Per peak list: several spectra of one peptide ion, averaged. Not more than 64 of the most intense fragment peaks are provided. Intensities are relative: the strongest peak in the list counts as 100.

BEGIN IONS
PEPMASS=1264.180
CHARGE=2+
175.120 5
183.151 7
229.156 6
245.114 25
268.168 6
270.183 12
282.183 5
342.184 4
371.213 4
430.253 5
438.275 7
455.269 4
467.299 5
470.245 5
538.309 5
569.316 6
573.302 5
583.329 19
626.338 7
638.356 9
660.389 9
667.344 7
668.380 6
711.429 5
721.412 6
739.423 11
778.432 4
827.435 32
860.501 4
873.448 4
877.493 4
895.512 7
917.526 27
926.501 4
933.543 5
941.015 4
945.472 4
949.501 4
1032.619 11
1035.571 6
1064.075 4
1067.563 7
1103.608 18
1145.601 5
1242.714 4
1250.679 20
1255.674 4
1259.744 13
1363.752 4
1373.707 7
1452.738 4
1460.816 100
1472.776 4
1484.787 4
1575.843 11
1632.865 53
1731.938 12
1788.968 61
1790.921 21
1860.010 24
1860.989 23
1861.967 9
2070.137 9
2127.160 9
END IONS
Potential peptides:
1. VGLMGPLAGVGDPIFWGTVRPVFAA (prob. 99%)
Mods: none | Calculated monoisotopic mass: 2526.3457 Da | Matched intensity: 65% | Bond coverage: 15 of 24 | Organism: Escherichia coli | Stretches of unproven order: V1-L3, P6-L7, T18-V19, R20-A25
Peak labels: 268.17 = GPL internal, 270.18 = b(3), 282.18 = PLA internal, 438.28 = PLAGV internal, 660.39 = y(6), 668.38 = b(7), 711.43 = a(8), 721.41 = b(8)-H2O, 739.42 = b(8), 778.43 = b(9)-H2O, 860.50 = y(8), 877.49 = b(10)-H2O, 895.51 = b(10), 917.53 = y(9), 1035.57 = y(20)^2, 1064.08 = y(21)^2, 1067.56 = b(12), 1103.61 = y(10), 1250.68 = y(11), 1255.67 = parent-NH3^2, 1363.75 = y(12), 1460.82 = y(13), 1575.84 = y(14), 1632.87 = y(15), 1731.94 = y(16), 1788.97 = y(17), 1860.01 = y(18), 1860.99 = y(18) 13C, 1861.97 = y(18) 13C2, 2070.14 = y(20), 2127.16 = y(21)

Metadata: The sample was sourced from Escherichia coli. Frag. method: HCD.